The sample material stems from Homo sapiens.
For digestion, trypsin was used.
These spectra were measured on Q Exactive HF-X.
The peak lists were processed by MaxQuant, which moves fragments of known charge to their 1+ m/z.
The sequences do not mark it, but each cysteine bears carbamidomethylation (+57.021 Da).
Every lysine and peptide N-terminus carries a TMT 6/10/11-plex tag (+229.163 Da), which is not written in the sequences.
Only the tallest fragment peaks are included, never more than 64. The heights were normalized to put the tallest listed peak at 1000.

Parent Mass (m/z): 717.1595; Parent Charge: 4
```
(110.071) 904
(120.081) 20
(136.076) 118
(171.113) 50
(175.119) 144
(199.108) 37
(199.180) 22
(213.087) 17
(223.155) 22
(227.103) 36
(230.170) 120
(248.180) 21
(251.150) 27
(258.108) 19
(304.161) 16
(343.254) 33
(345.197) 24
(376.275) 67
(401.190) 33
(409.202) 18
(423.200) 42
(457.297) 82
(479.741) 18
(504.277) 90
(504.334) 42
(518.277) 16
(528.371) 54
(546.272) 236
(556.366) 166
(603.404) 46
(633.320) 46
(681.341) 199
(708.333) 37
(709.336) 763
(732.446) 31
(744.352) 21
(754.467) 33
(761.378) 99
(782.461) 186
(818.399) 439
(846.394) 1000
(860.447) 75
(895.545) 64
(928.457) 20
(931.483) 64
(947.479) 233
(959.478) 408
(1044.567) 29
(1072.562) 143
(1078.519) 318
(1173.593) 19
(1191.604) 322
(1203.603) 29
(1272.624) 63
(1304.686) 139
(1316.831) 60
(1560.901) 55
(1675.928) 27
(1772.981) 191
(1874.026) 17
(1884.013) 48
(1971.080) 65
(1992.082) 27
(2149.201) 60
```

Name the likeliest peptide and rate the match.
INVPELPTPDEDNKLEVQK 0.99

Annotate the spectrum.
y11: 1772.981
b5: 782.461
b3: 556.366
cleaved tag: 230.170
b2: 457.297
y1: 376.275
y13: 1971.080
b6: 895.545
y7: 1316.831
y9: 1560.901
a3: 528.371
y3: 603.404
y2: 504.334
b1: 343.254
a5: 754.467
y4: 732.446
y10: 1675.928
y12: 1874.026

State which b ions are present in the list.
b1, b2, b3, b5 and b6.